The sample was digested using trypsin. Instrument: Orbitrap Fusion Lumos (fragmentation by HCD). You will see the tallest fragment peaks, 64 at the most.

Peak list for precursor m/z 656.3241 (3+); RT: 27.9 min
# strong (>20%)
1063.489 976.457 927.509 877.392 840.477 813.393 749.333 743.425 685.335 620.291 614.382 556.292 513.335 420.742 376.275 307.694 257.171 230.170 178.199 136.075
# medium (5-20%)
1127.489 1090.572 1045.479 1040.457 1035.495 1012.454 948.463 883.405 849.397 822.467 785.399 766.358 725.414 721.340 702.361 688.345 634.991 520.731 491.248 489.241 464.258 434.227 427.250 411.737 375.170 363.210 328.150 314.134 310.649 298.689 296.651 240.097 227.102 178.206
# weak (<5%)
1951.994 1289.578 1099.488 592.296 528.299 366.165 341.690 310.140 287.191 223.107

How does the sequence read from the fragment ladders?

At charge 3+, a precursor m/z of 656.3241 gives a neutral mass of 1965.950 Da.

The y series is read from the C-terminus and starts from water plus a proton (19.018):
y1 376.275: +357.257 = K(+229.16)
y2 513.335: +137.060 = H
y3 614.382: +101.047 = T
y4 743.425: +129.043 = E
y5 840.477: +97.052 = P
y6 927.509: +87.032 = S
y7 1090.572: +163.063 = Y
Step from the last y ion to MH+: 876.39 = an open gap

b series, read from the N-terminus, starting from a proton (1.007):
b1 287.191: +286.184 = G with the terminal +229.16
b2 434.227: +147.036 = M(+15.99)
b3 491.248: +57.021 = G
b4 620.291: +129.043 = E
b5 749.333: +129.042 = E
b6 877.392: +128.059 = Q
b7 1040.457: +163.065 = Y
b8 1127.489: +87.032 = S

The matching peptide is (tmt)-GM(ox)GEEQYSPETHK(tmt); 1965.951 Da is its calculated mass.

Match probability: 99%
Identified fragments: 376.275 = y1, 513.335 = y2, 257.171 = y2++, 614.382 = y3, 307.694 = y3++, 743.425 = y4, 840.477 = y5, 420.742 = y5++, 927.509 = y6, 464.258 = y6++, 1090.572 = y7, 287.191 = b1, 434.227 = b2, 491.248 = b3, 620.291 = b4, 749.333 = b5, 877.392 = b6, 1040.457 = b7, 1127.489 = b8, 298.689 = y3-H2O++, 725.414 = y4-H2O, 363.210 = y4-H2O++, 822.467 = y5-H2O, 411.737 = y5-H2O++, 427.250 = b3-CH4SO, 556.292 = b4-CH4SO, 685.335 = b5-CH4SO, 813.393 = b6-CH4SO, 976.457 = b7-CH4SO, 1063.489 = b8-CH4SO, 1289.578 = b10-CH4SO, 592.296 = a4, 721.340 = a5, 849.397 = a6, 1012.454 = a7, 1099.488 = a8, 634.991 = p-CH4SO+++, 227.102 = internal-PE, 310.140 = internal-PET-H2O, 314.134 = internal-SPE, 328.150 = internal-PET, 136.075 = imm(Y), 230.170 = whole tag